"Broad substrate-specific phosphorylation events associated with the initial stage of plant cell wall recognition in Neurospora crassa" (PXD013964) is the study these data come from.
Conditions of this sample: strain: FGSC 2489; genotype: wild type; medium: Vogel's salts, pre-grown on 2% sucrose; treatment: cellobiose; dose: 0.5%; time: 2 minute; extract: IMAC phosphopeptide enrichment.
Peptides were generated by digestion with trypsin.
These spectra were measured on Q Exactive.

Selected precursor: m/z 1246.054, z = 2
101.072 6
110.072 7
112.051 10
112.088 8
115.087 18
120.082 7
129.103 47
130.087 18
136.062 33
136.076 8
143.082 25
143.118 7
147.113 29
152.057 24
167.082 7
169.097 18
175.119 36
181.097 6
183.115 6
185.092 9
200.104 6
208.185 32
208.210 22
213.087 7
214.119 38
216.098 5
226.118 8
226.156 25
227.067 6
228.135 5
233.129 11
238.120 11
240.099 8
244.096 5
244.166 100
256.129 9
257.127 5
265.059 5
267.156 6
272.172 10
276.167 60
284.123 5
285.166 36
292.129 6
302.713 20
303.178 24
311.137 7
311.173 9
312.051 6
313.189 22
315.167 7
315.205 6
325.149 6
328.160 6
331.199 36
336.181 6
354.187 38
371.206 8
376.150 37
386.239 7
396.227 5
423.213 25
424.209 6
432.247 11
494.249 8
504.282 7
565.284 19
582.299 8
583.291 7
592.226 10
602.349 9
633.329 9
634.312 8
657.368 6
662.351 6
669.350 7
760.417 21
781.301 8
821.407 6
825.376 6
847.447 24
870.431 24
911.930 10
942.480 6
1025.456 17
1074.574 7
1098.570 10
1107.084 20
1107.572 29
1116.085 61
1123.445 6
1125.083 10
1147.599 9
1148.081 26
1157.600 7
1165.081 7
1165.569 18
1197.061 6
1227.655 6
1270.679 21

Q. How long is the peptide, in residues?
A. Residues: 24.

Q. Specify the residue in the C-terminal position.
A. Lysine [K].

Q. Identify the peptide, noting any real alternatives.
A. RQS[Phospho]S[Phospho]AAGQAGM[Oxidation]PVNLSGTGLTSPK
Confidence: confident, 98%
Other possibilities: nothing close

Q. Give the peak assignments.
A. [(244.166, "y2"), (129.103, "y1-H2O"), (354.187, "b3-H3PO4"), (285.166, "b2"), (331.199, "y3"), (147.113, "y1"), (226.156, "y2-H2O"), (847.447, "y9"), (313.189, "y3-H2O"), (760.417, "y8"), (1270.679, "y13"), (130.087, "y1-NH3"), (432.247, "y4"), (592.226, "b5-H3PO4"), (311.173, "int. PVN"), (602.349, "y6"), (112.088, "R-NH3 immonium"), (1074.574, "y11"), (315.167, "int. NLS"), (101.072, "Q immonium"), (267.156, "b2-H2O"), (1197.061, "precursor-H3PO4++"), (1123.445, "b11-H3PO4"), (200.104, "int. AAG"), (328.160, "int. AAGQ"), (216.098, "int. GTG")]